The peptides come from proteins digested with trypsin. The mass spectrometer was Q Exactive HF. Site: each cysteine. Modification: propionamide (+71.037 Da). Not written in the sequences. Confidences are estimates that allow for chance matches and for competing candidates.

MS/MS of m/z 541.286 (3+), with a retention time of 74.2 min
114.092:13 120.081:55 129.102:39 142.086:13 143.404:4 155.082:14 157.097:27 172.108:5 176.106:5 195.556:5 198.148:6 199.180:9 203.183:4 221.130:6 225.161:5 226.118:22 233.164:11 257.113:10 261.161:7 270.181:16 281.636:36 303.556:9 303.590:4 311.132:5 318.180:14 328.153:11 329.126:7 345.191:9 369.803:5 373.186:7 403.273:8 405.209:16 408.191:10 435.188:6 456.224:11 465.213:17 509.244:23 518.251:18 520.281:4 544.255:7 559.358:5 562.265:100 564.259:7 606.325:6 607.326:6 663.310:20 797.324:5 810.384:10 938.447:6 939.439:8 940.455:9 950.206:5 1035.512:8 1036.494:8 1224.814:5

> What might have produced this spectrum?
GVLFGLPGAFTPGCSK, probability 99%

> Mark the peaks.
[(408.19, "y3"), (465.21, "y4"), (562.27, "y5"), (281.64, "y5^2"), (663.31, "y6"), (810.38, "y7"), (938.45, "y9"), (518.25, "y10^2"), (157.10, "b2"), (270.18, "b3"), (544.26, "y5-18"), (509.24, "y10-18^2"), (129.10, "a2"), (155.08, "int(PG)"), (226.12, "int(PGA)"), (233.16, "int(LF-28)"), (261.16, "int(LF)"), (318.18, "int(LFG)"), (329.13, "int(PGC)"), (373.19, "int(PGAF)"), (120.08, "imm F")]

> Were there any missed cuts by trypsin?
There are none.

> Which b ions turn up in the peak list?
b2 and b3.

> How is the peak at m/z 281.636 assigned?
The identity of the m/z 281.636 peak is y5^2: the last 5 residues (PGCSK), charge 2+.

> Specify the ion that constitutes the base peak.
The peak at m/z 562.265 comes from y5, that is, the last 5 residues (PGCSK), charge 1+.